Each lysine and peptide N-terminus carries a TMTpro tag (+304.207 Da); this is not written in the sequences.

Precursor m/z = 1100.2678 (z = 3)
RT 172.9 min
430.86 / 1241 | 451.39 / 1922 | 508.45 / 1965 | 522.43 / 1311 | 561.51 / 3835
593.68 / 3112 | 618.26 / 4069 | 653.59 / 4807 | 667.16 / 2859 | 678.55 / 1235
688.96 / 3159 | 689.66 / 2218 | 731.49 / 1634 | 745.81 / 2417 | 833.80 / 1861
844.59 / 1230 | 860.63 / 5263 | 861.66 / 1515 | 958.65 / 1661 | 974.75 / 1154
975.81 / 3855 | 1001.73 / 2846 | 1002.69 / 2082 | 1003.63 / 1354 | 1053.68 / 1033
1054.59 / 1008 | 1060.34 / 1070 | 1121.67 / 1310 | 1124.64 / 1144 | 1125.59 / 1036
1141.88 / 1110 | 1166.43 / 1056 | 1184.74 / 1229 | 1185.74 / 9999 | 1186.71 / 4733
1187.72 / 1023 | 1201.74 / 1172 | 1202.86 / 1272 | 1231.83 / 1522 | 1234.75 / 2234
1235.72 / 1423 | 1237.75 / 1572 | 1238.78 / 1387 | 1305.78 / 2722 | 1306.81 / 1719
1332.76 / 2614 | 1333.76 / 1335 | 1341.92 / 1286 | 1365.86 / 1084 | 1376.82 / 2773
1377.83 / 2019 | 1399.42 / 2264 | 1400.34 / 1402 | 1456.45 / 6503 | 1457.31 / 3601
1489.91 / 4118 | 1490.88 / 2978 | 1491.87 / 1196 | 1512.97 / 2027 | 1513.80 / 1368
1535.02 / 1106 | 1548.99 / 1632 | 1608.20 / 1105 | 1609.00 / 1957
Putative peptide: GLNWLISLYENGINGILADEMGLGK 90%
Modifications: only the fixed ones; Chemical formula: C137[13C]14H242N32[15N]4O43S; Monoisotopic mass: 3297.7928 Da; Mass error: -3.4 ppm; Cleavages seen: 8 of 24; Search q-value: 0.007; From protein: SWI/SNF-related matrix-associated actin-dependent regulator of chromatin subfamily A member 5 (SMARCA5, O60264); Residues: 187-211; Protein's organism: Homo sapiens; Neutral mass: 3297.782 Da
Marked peaks:
| m/z | ion |
|---|---|
| 451.39 | y1+ |
| 508.45 | y2+ |
| 561.51 | a3+ |
| 678.55 | y4+ |
| 1001.73 | b6+ |
| 1002.69 | b6+ iso1 |
| 1053.68 | y7+ |
| 1124.64 | y8+ |
| 1184.74 | b8-NH3+ |
| 1201.74 | b8+ |
| 1237.75 | y9+ |
| 1238.78 | y9+ iso1 |
| 1332.76 | y10-H2O+ |
| 1333.76 | y10-H2O+ iso1 |

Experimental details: Derived from Homo sapiens. HEK293T cells were subjected to Torin1 treatment or withdrawal of single amino acids, and newly synthesized proteins were labelled with azidohomoalanine, enriched on streptavidin and quantified by TMTpro 16plex. Recorded for this sample: strain: HEK293T; material: cultured cells; extract: AHA-labelled newly synthesized proteins, streptavidin enrichment. Protease: trypsin. Acquisition details: instrument Orbitrap Fusion Lumos, fragmentation CID. Fragment m/z values are accurate only to about 0.5.